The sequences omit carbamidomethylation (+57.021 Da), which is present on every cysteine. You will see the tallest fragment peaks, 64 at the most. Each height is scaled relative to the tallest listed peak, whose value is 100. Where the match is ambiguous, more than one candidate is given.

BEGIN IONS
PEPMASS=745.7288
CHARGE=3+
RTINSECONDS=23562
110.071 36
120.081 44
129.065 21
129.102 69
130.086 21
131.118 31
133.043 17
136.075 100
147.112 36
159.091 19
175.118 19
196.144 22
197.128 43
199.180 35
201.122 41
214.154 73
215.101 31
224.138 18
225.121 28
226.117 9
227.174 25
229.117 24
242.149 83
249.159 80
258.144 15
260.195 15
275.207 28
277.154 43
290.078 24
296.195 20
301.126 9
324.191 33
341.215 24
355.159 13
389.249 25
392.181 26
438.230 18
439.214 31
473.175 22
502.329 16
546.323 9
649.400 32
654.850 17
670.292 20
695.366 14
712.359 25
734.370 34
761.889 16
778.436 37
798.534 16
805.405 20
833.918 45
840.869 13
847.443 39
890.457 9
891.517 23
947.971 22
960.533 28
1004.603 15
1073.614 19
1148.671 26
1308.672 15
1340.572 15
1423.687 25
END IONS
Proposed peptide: QLVDLGSVDCGSLLEFLNKK
Posterior probability: 99%
Modifications: only the fixed ones
Monoisotopic mass: 2234.1617 Da
Mass error: +1.3 ppm
Intensity explained: 61%
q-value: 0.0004
Residues whose order the peaks leave open: Q1-L2
Annotation:
| m/z | ion |
|---|---|
| 120.081 | F immonium |
| 129.102 | y1-H2O |
| 130.086 | y1-NH3 |
| 133.043 | C(cam) immonium |
| 147.112 | y1 |
| 199.180 | internal LL-CO |
| 201.122 | internal SL |
| 214.154 | a2 |
| 215.101 | internal VD |
| 224.138 | b2-H2O |
| 225.121 | b2-NH3 |
| 227.174 | internal LL |
| 229.117 | internal DL |
| 242.149 | b2 |
| 258.144 | internal LGS |
| 275.207 | y2 |
| 324.191 | b3-NH3 |
| 341.215 | b3 |
| 389.249 | y3 |
| 438.230 | b4-H2O |
| 439.214 | b4-NH3 |
| 502.329 | y4 |
| 546.323 | y9^2 |
| 649.400 | y5 |
| 654.850 | y11^2 |
| 695.366 | b7-H2O |
| 712.359 | y12^2 |
| 761.889 | y13^2 |
| 778.436 | y6 |
| 805.405 | y14^2 |
| 833.918 | y15^2 |
| 890.457 | y16^2 |
| 891.517 | y7 |
| 947.971 | y17^2 |
| 1004.603 | y8 |
| 1073.614 | y9-H2O |
| 1148.671 | y10 |
| 1308.672 | y11 |
| 1423.687 | y12 |

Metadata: Taxon: Trichoplax sp. H2. The sample: material: whole animals. enzyme=trypsin. Instrument: Q Exactive, HCD.